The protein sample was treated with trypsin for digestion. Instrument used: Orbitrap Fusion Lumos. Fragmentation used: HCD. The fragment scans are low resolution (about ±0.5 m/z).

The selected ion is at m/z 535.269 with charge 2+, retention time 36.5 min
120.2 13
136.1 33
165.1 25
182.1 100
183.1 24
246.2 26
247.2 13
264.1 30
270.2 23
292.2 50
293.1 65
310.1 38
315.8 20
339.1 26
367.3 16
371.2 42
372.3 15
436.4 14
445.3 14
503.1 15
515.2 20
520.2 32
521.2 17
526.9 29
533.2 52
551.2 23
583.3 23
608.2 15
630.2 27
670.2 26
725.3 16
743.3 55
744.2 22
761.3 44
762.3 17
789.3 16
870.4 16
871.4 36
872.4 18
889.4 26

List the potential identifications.
QASLSPDWR[+10.0083], 99%

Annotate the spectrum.
371.2  y2
583.3  y4
292.2  y4^2
670.2  y5
870.4  y7
182.1  b2-H2O
270.2  b3-NH3
372.3  y2 13C

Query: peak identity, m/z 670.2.
The peak at m/z 670.2 is the ion y5, which here means the last 5 residues (SPDWR), charge 1+.

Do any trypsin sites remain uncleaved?
The peptide contains none.